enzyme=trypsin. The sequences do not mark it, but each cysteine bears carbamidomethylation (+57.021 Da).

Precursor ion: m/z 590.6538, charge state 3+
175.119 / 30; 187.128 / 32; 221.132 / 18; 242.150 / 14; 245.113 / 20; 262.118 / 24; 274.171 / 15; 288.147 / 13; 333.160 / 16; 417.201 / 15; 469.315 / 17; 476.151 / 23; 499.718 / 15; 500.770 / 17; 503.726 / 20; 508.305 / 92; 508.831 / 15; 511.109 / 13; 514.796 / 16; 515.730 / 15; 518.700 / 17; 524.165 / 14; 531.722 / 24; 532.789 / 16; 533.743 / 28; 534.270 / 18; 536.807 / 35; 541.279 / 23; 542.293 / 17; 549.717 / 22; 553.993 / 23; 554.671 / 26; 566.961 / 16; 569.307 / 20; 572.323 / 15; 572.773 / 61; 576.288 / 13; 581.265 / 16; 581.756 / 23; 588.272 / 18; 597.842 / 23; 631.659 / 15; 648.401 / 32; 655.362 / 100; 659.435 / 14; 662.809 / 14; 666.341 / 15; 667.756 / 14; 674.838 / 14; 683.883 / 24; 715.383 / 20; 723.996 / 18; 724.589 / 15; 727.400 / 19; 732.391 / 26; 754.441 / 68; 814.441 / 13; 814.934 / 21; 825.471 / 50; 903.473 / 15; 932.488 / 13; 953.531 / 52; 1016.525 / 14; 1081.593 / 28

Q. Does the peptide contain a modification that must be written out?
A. No reportable modification.

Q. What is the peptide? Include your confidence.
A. AAFNATLQQAVFPHVR (0.99)

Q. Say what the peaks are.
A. 175.119 y1, 508.305 y4, 532.789 y9-17^2+, 576.288 b6, 597.842 y10^2+, 655.362 y5, 683.883 y12^2+, 732.391 y13-17^2+, 754.441 y6, 814.441 y14^2+, 825.471 y7, 953.531 y8, 1016.525 b10, 1081.593 y9

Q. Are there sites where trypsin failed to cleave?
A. Missed cleavages: none.

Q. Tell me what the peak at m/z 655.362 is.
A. The annotation at m/z 655.362 is y5, which stands for the last 5 residues (FPHVR), charge 1+.

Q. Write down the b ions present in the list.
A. b6 and b10.

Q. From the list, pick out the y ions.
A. y1, y4, y5, y6, y7, y8, y9, y10, y12 and y14.